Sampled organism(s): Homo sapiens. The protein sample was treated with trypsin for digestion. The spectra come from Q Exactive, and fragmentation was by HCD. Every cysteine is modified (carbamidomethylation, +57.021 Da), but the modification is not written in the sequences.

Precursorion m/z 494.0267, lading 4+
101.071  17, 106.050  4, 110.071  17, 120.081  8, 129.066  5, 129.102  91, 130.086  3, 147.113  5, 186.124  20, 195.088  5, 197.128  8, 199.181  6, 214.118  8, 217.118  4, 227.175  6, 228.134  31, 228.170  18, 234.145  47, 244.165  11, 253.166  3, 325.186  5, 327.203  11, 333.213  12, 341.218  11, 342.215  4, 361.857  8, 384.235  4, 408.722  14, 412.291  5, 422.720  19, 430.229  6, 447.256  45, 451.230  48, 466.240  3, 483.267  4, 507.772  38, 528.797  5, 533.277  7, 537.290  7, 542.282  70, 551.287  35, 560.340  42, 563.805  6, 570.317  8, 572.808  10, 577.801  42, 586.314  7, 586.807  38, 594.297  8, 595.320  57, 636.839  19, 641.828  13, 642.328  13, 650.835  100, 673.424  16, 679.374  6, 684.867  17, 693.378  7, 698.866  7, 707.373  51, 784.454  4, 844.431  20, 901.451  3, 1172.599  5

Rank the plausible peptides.
1) LRNWHHGLSAQILNVKS	99%

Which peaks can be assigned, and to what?
b11++ = 650.84; b9-H2O++ = 542.28; b5 = 707.37; b7++ = 451.23; y2 = 234.15; y4 = 447.26; b10-H2O++ = 577.80; y5 = 560.34; b8++ = 507.77; b10++ = 586.81; b9++ = 551.29; internal-LN = 228.13; internal-NV-CO = 186.12; b6 = 844.43; b6++ = 422.72; internal-VK = 228.17; imm. Q = 101.07; imm. H = 110.07; y6 = 673.42; b11-NH3++ = 642.33; b11-H2O++ = 641.83; y3 = 333.21; internal-ILN = 341.22; internal-LNV = 327.20; internal-NV = 214.12; b4 = 570.32; b12-NH3++ = 698.87; y4-NH3 = 430.23; internal-IL = 227.18; a5 = 679.37; internal-IL-CO = 199.18; internal-HG = 195.09; b10 = 1172.60; y2-NH3 = 217.12; y7-NH3 = 784.45; y1 = 106.05; b3 = 384.24; internal-NVK = 342.22; b2-NH3 = 253.17; b7 = 901.45

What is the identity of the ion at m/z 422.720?
m/z 422.720 is due to b6++, that is, the first 6 residues (LRNWHH), charge 2+.

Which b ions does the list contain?
b3, b4, b5, b6, b7, b8, b9, b10 and b11.